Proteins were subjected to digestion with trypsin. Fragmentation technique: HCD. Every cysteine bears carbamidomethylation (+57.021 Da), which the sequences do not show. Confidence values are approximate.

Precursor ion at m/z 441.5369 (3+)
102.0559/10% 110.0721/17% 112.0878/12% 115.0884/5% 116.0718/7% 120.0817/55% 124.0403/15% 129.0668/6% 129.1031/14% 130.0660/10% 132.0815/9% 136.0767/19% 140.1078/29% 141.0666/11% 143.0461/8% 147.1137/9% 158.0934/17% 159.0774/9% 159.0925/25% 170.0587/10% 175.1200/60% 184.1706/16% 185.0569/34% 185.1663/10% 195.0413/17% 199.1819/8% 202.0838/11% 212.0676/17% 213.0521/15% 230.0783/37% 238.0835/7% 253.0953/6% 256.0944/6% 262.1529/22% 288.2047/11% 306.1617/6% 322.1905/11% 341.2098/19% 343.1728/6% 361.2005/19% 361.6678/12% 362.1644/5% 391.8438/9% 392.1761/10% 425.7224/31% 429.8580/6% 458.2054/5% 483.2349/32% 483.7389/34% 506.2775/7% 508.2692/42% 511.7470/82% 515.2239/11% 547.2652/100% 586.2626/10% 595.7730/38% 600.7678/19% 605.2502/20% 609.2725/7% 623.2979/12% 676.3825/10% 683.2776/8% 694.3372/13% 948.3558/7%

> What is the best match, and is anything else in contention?
1) DNAGDRADFWR - near certain, 99%

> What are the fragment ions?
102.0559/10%[none] 110.0721/17%[none] 112.0878/12%[imm R-NH3] 115.0884/5%[none] 116.0718/7%[none] 120.0817/55%[imm F] 124.0403/15%[none] 129.0668/6%[int AG] 129.1031/14%[none] 130.0660/10%[none] 132.0815/9%[none] 136.0767/19%[none] 140.1078/29%[none] 141.0666/11%[none] 143.0461/8%[none] 147.1137/9%[none] 158.0934/17%[y1-NH3] 159.0774/9%[none] 159.0925/25%[imm W] 170.0587/10%[none] 175.1200/60%[y1] 184.1706/16%[none] 185.0569/34%[none] 185.1663/10%[none] 195.0413/17%[none] 199.1819/8%[none] 202.0838/11%[a2] 212.0676/17%[b2-H2O] 213.0521/15%[b2-NH3] 230.0783/37%[b2] 238.0835/7%[none] 253.0953/6%[none] 256.0944/6%[none] 262.1529/22%[none] 288.2047/11%[none] 306.1617/6%[none] 322.1905/11%[none] 341.2098/19%[none] 343.1728/6%[int DRA] 361.2005/19%[y2] 361.6678/12%[none] 362.1644/5%[none] 391.8438/9%[none] 392.1761/10%[none] 425.7224/31%[y6++] 429.8580/6%[none] 458.2054/5%[int DRAD] 483.2349/32%[y7++] 483.7389/34%[y7++ isotope] 506.2775/7%[none] 508.2692/42%[y3] 511.7470/82%[y8++] 515.2239/11%[none] 547.2652/100%[y9++] 586.2626/10%[none] 595.7730/38%[y10-NH3++] 600.7678/19%[none] 605.2502/20%[none] 609.2725/7%[none] 623.2979/12%[y4] 676.3825/10%[none] 683.2776/8%[b7-NH3] 694.3372/13%[y5] 948.3558/7%[none]

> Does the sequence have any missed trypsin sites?
The count is 1, after R6.

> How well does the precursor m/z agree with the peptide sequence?
Calculated m/z: 441.5339; error: +6.7 ppm.

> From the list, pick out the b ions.
b2.

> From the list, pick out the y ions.
y1, y2, y3, y4, y5, y6, y7, y8 and y9.